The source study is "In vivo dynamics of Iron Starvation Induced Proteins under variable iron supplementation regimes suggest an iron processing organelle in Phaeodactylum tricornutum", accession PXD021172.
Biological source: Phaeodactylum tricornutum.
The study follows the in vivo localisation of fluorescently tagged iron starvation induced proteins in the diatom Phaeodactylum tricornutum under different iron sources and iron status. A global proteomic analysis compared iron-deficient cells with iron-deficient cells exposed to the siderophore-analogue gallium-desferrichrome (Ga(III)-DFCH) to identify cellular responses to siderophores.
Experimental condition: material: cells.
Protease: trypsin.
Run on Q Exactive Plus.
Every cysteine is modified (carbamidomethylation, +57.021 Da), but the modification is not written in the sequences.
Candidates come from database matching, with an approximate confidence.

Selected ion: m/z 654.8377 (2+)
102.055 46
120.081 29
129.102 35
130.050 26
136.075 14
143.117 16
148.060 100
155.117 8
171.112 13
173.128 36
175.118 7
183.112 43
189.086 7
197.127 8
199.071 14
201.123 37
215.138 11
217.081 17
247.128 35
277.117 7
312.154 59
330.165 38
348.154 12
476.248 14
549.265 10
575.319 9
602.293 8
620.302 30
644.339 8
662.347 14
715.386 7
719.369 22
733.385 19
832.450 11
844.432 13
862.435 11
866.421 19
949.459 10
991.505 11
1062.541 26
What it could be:
  LSELGSKFEAVE [99%]
Chemical formula: C58H93N13O21
Calculated mass: 1307.6609 Da
Intensity explained: 70%
Bond coverage: 6 of 11
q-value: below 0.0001
Protein: Plant heme peroxidase family profile domain-containing protein (PHATRDRAFT_47395, B7G386)
Residues: 320-331
Neutral mass: 1307.661 Da
Ion assignments: 148.06 (y1), 247.13 (y2), 866.42 (y8), 201.12 (b2), 330.17 (b3), 991.51 (b9), 1062.54 (b10), 130.05 (y1-H2O), 183.11 (b2-H2O), 312.15 (b3-H2O), 173.13 (a2), 143.12 (internal LG-CO), 171.11 (internal LG), 189.09 (internal SE-CO), 199.07 (internal SE-H2O), 217.08 (internal SE), 277.12 (internal FE), 348.15 (internal FEA), 476.25 (internal KFEA), 102.06 (immonium E), 120.08 (immonium F)